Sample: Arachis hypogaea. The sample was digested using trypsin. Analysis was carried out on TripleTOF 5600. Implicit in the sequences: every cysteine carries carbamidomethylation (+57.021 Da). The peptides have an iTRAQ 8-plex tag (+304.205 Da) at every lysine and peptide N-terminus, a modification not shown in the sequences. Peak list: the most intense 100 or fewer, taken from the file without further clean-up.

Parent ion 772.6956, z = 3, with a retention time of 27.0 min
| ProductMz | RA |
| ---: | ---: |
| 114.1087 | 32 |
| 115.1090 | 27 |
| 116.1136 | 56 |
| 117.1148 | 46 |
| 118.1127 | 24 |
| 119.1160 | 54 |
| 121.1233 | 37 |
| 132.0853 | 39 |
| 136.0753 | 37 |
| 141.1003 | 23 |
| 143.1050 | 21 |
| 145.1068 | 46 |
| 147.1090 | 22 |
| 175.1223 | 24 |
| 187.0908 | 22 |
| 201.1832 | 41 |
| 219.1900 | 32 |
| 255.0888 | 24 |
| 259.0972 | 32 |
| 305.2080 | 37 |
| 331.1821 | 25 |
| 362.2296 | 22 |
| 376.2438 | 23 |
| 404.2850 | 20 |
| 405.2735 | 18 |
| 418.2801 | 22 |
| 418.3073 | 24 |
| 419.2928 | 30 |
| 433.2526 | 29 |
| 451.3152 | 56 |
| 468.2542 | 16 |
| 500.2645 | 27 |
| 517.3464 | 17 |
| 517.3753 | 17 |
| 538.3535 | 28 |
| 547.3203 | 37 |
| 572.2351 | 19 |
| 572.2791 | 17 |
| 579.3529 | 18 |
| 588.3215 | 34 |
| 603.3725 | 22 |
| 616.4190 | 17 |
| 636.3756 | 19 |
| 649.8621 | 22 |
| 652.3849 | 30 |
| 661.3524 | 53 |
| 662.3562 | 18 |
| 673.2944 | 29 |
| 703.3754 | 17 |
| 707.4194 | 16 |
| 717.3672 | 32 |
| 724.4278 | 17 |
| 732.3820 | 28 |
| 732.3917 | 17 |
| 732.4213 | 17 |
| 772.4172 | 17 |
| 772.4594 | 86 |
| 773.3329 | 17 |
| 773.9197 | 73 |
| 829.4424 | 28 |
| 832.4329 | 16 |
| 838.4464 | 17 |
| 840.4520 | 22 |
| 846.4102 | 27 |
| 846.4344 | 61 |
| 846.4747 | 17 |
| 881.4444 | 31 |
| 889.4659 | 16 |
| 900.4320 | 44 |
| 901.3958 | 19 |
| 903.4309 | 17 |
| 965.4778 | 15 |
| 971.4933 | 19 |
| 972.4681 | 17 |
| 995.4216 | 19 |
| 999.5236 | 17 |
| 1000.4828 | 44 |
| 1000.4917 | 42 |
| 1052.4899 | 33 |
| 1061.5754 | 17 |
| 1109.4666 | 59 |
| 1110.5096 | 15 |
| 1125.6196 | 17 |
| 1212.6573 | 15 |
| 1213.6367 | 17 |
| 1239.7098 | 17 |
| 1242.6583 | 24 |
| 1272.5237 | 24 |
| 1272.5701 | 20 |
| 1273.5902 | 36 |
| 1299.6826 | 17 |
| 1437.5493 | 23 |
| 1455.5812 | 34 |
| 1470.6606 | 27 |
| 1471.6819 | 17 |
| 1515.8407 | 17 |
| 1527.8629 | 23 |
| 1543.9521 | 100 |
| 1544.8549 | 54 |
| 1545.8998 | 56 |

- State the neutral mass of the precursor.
  2315.065 Da, found by subtracting 1.00728 from the m/z and multiplying the difference by 3.

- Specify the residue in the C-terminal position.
  Leucine or isoleucine, i.e. L/I.

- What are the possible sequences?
  #1 GANNANPTYGGDYEWNRL | high

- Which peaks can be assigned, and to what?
  b6 at 846.4344; y9 at 1109.4666; tag reporter at 116.1136; tag reporter at 119.1160; b4 at 661.3524; tag reporter at 117.1148; imm. Y at 136.0753; cleaved tag at 305.2080; b3 at 547.3203; y4 at 588.3215; y8 at 1052.4899; y5 at 717.3672; tag reporter at 114.1087; b2 at 433.2526; b6-NH3 at 829.4424; y12 at 1470.6606; tag reporter at 115.1090; tag reporter at 118.1127; b1 at 362.2296; y10 at 1272.5701; y7 at 995.4216; a2 at 405.2735; b4 13C at 662.3562; y12 13C at 1471.6819; b5 at 732.3917

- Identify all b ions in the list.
  b1, b2, b3, b4, b5 and b6.